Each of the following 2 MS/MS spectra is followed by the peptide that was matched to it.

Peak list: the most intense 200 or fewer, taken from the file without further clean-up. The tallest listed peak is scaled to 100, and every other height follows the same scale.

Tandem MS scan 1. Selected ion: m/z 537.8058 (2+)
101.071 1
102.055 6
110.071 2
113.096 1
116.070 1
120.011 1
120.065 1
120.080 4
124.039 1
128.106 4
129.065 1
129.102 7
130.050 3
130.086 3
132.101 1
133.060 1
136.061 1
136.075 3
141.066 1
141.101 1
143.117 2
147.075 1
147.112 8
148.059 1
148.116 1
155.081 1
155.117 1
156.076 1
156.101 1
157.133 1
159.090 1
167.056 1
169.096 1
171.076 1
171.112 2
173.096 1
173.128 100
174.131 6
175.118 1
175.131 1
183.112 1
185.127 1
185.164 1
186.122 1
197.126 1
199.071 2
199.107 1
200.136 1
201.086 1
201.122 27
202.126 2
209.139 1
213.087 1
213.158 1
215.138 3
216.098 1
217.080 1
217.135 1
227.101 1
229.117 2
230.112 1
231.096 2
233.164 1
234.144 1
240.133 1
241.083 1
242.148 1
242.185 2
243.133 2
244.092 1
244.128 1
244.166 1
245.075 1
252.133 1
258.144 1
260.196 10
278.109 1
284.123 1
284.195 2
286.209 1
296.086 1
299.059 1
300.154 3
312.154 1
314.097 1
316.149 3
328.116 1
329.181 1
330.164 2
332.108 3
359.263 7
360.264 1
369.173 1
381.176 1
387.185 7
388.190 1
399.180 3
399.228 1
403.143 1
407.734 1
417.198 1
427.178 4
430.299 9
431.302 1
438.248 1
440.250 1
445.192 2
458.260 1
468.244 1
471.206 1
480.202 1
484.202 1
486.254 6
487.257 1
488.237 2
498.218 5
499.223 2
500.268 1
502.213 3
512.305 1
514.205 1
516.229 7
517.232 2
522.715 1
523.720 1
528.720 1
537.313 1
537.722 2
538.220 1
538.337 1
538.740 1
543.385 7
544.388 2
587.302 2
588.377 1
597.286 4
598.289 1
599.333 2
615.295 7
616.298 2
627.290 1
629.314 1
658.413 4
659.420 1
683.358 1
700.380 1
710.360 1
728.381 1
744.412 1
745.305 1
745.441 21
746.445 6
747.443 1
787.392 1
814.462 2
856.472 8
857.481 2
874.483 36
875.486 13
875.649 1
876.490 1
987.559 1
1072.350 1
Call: SLESDIAVLK
Probability: 99%
Chemical formula: C47H83N11O17
Calculated mass: 1073.5968 Da
Precursor mass error: +0.2 ppm
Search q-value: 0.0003
Peak identities: 102.055 [immonium E] | 129.102 [y1-H2O] | 130.086 [y1-NH3] | 143.117 [int AV-CO] | 147.112 [y1] | 148.116 [y1 iso1] | 157.133 [int IA-CO] | 171.112 [int AV] | 173.128 [a2] | 174.131 [a2 iso1] | 183.112 [b2-H2O] | 185.127 [int IA] | 185.164 [int VL-CO] | 199.071 [int ES-H2O] | 201.122 [b2] | 202.126 [b2 iso1] | 213.158 [int VL] | 215.138 [int LE-CO] | 217.080 [int ES] | 229.117 [int DI] | 242.185 [y2-H2O] | 243.133 [int LE] | 260.196 [y2] | 284.195 [int IAV] | 300.154 [int DIA] | 312.154 [b3-H2O] | 314.097 [int ESD-H2O] | 316.149 [int SDI] | 330.164 [b3] | 332.108 [int ESD] | 359.263 [y3] | 360.264 [y3 iso1] | 387.185 [int SDIA] | 388.190 [int SDIA iso1] | 417.198 [b4] | 430.299 [y4] | 431.302 [y4 iso1] | 445.192 [int LESD] | 543.385 [y5] | 544.388 [y5 iso1] | 627.290 [b6-H2O] | 658.413 [y6] | 659.420 [y6 iso1] | 745.441 [y7] | 746.445 [y7 iso1] | 747.443 [y7 iso2] | 856.472 [y8-H2O] | 857.481 [y8-H2O iso1] | 874.483 [y8] | 875.486 [y8 iso1] | 876.490 [y8 iso2] | 987.559 [y9]

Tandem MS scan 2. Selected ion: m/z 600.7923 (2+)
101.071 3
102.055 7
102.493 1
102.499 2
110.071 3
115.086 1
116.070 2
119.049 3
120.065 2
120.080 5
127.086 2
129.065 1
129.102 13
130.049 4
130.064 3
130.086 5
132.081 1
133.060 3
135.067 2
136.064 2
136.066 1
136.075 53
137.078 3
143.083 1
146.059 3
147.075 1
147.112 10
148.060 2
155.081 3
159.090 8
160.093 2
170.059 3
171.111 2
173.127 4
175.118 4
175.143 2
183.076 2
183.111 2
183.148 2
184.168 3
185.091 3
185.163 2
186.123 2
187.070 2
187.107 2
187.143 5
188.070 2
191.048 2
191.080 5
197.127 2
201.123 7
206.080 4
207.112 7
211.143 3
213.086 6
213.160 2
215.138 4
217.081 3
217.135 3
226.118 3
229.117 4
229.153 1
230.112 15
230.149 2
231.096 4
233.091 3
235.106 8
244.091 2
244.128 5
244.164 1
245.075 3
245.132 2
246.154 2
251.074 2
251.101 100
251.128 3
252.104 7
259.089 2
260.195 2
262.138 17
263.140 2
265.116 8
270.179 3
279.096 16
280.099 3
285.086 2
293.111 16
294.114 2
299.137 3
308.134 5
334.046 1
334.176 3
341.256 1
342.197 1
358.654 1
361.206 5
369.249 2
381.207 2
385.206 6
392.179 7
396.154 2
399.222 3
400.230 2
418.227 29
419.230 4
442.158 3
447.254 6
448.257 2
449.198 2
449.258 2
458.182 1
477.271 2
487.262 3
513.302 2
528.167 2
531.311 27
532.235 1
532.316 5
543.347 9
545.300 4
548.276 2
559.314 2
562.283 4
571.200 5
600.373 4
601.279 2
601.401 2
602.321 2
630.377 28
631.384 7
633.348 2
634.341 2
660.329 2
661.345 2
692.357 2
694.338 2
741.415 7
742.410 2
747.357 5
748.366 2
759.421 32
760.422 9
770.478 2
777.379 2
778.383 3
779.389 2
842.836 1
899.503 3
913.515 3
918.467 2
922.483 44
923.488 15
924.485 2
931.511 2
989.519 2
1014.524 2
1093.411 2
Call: DYYEVLGVDK
Probability: 99%
Chemical formula: C55H81N11O19
Calculated mass: 1199.5710 Da
Precursor mass error: -0.8 ppm
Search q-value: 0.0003
Peak identities: 102.055 [immonium E] | 129.102 [y1-H2O] | 130.086 [y1-NH3] | 136.075 [immonium Y] | 137.078 [immonium Y iso1] | 147.112 [y1] | 171.111 [int LG] | 185.163 [int VL-CO] | 201.123 [int EV-CO] | 213.160 [int VL] | 229.117 [int EV] | 244.128 [y2-H2O] | 251.101 [a2] | 252.104 [a2 iso1] | 262.138 [y2] | 263.140 [y2 iso1] | 265.116 [int YE-CO] | 270.179 [int VLG] | 279.096 [b2] | 280.099 [b2 iso1] | 293.111 [int YE] | 294.114 [int YE iso1] | 361.206 [y3] | 369.249 [int VLGV] | 385.206 [int LGVD] | 392.179 [int YEV] | 399.222 [int EVLG] | 418.227 [y4] | 419.230 [y4 iso1] | 442.158 [b3] | 513.302 [y5-H2O] | 531.311 [y5] | 532.316 [y5 iso1] | 571.200 [b4] | 630.377 [y6] | 631.384 [y6 iso1] | 741.415 [y7-H2O] | 759.421 [y7] | 760.422 [y7 iso1] | 922.483 [y8] | 923.488 [y8 iso1] | 924.485 [y8 iso2]

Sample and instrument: The sample under study is from Blautia producta ATCC 27340 = DSM 2950. Experimental condition: strain: DSM 2950; genome: CP039126; material: cells; time: exponential phase; medium: YCFA; extract: low-molecular-weight fraction, basic depletion (ACN/TEAB). Enzymatic digestion was performed using trypsin. Fragment ions were generated by HCD.